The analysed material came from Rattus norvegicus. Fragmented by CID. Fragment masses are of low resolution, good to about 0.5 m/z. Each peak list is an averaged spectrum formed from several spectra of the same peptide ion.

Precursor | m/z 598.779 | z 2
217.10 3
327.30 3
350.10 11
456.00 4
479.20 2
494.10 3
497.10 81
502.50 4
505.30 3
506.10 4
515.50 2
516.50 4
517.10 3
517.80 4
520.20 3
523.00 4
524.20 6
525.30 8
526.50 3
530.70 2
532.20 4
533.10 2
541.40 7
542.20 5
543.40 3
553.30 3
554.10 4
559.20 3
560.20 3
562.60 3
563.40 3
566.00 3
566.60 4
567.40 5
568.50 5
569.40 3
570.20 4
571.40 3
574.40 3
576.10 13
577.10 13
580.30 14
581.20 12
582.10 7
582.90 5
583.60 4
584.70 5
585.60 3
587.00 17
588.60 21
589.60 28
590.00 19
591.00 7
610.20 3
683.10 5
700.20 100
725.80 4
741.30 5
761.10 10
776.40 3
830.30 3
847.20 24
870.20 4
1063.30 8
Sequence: NLVEMIFSED [very strong]
Molecular formula: C52H81N11O19S; Monoisotopic mass: 1195.5431 Da; Share of listed intensity explained: 53%; Order taken from the database: N1-V3, S8-E9
Annotated peaks: y3 350.10; y4 497.10; y5 610.20; y6 741.30; y7 870.20; b4 456.00; b5 587.00; b6 700.20; b7 847.20; b9 1063.30; b5-NH3 570.20; b6-NH3 683.10; b7-NH3 830.30; p-H2O 2+ 589.60